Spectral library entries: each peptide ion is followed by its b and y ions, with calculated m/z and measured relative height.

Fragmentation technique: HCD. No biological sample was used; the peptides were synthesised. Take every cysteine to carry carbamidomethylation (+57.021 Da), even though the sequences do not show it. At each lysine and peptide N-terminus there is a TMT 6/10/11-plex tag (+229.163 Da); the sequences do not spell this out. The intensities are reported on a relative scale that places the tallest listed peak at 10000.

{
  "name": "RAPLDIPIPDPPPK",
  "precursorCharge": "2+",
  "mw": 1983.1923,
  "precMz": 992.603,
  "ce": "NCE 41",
  "moz": [376.276,386.271,457.308,473.328,496.803,553.350,570.381,659.384,667.445,764.453,782.472,879.514,895.556,992.598,1089.651,1105.693,1317.773],
  "intensity": [5898,2200,700,5698,1000,600,7100,500,8701,400,10000,500,600,400,200,200,2600],
  "annotation": ["y1","b1","b2","y2","y7^2","b8^2","y3","y10^2","b4","y12^2","b5","y6","b6","y7","y8","b8","b10"]
}

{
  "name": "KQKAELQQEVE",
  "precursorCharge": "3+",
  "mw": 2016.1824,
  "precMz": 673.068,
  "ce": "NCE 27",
  "moz": [148.060,247.129,294.218,504.230,536.876,572.394,636.916,693.458,757.487,821.516,886.038,935.572],
  "intensity": [4117,5294,1176,588,588,588,3528,3528,5294,3528,10000,1176],
  "annotation": ["y1","y2","b1^2","y4","b3^2","b4^2","b5^2","b6^2","b7^2","b8^2","b9^2","b10^2"]
}

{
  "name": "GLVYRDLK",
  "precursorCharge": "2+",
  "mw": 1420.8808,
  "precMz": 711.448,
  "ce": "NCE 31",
  "moz": [287.192,376.276,400.276,467.271,489.360,499.344,511.813,523.813,604.387,662.407,818.509,923.551,933.536,1022.620,1046.620],
  "intensity": [400,3799,1200,1400,10000,1400,500,700,1600,700,1200,900,7900,1000,700],
  "annotation": ["b1","y1","b2","b6^2","y2","b3","y6^2","b7^2","y3","b4","b5","y5","b6","y6","b7"]
}

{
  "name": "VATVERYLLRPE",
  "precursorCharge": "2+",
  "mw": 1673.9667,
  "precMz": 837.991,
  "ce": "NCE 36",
  "moz": [148.060,245.113,329.239,400.276,401.214,443.271,473.777,501.323,581.345,600.392,637.887,673.875,715.938,729.434,764.464,790.446,885.536,946.547,1048.599,1274.767],
  "intensity": [707,2727,3738,1818,707,707,909,1718,505,1313,707,909,10000,2122,2323,1212,404,1313,404,505],
  "annotation": ["y1","y2","b1","b2","y3","b6^2","y7^2","b3","b8^2","b4","b9^2","y11^2","b10^2","b5","b11^2","y6","b6","y7","b7","b9"]
}

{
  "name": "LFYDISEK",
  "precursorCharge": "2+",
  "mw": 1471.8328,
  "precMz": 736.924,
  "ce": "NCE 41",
  "moz": [343.254,376.276,490.323,505.318,592.350,653.386,705.434,768.413,820.461,881.497,968.529,983.525,1097.572,1130.593],
  "intensity": [7700,4500,4399,1801,4199,1400,3899,10000,1600,1300,800,1300,400,1500],
  "annotation": ["b1","y1","b2","y2","y3","b3","y4","b4","y5","b5","b6","y6","b7","y7"]
}

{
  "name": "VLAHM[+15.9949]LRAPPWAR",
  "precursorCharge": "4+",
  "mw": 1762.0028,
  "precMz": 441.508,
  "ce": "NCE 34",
  "moz": [175.119,246.156,265.148,313.674,325.713,329.239,349.193,356.218,379.897,399.231,412.248,417.557,427.243,432.235,442.323,444.599,455.773,483.785,513.360,529.288,530.304,533.823,557.303,569.342,625.832,626.341,650.419,661.351,697.378],
  "intensity": [2793,1323,294,883,2942,3677,147,1617,1030,735,1177,1177,1030,2500,6763,147,147,3823,10000,3970,1323,1030,2354,1617,735,2206,441,294,883],
  "annotation": ["y1","y2","y4^2","y5^2","b4^2","b1","y6^2","b7^3","b8^3","b5^2","b9^3","y10^3","y7^2","y3","b2","b10^3","b6^2","y8^2","b3","y4","b12^3","b7^2","y9^2","b8^2","y10^2","y5","b4","y11^2","y6"]
}